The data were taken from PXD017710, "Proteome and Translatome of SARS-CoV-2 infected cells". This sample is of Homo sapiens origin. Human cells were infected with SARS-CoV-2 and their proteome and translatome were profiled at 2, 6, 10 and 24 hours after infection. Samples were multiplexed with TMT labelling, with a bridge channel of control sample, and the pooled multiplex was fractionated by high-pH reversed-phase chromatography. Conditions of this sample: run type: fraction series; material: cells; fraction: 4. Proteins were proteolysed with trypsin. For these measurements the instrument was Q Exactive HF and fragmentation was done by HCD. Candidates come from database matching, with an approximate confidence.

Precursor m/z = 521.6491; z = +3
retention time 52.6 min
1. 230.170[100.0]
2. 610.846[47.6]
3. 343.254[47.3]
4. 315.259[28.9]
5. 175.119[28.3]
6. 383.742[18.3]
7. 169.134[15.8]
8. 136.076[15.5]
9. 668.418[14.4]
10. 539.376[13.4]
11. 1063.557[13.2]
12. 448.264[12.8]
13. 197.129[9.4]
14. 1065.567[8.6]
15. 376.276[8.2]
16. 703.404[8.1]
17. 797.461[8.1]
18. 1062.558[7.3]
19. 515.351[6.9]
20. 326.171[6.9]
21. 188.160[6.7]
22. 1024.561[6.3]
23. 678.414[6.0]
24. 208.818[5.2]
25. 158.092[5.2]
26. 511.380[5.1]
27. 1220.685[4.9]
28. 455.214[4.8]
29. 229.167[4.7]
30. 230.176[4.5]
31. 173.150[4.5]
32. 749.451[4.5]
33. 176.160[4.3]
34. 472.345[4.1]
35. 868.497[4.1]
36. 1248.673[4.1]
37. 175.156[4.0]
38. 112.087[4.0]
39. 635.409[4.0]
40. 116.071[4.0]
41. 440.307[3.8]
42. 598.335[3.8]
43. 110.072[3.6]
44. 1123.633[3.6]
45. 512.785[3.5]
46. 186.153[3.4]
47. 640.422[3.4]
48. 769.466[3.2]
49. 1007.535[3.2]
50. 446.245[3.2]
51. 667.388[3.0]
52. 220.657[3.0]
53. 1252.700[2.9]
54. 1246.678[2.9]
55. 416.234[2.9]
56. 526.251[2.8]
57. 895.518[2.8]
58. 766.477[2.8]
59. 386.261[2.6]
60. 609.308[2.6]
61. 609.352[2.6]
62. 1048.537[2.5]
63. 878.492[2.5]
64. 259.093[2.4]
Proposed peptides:
- [TMT6plex]-LPVEEAYK[TMT6plex]R (confidence 99%)
Modified residues: a TMT 6/10/11-plex tag on the N-terminus and a TMT 6/10/11-plex tag on K8
Calculated monoisotopic mass: 1561.9234 Da
Precursor neutral mass: 1561.925 Da
Order not shown by the fragments: Y7-K8
Fragment assignments:
112.087: immonium R-NH3
136.076: immonium Y
158.092: y1-NH3
169.134: internal-PV-CO
175.119: y1
197.129: internal-PV
230.170: tag ion
259.093: internal-EE
315.259: a1
326.171: internal-PVE
343.254: b1
383.742: y4^2+
440.307: b2
448.264: y5^2+
455.214: internal-PVEE
511.380: a3
512.785: y6^2+
515.351: y2-NH3
526.251: internal-PVEEA
539.376: b3
610.846: y8^2+
640.422: a4
668.418: b4
678.414: y3-NH3
749.451: y4-NH3
766.477: y4
769.466: a5
797.461: b5
868.497: b6
878.492: y5-NH3
895.518: y5
1007.535: y6-NH3
1024.561: y6
1123.633: y7
1220.685: y8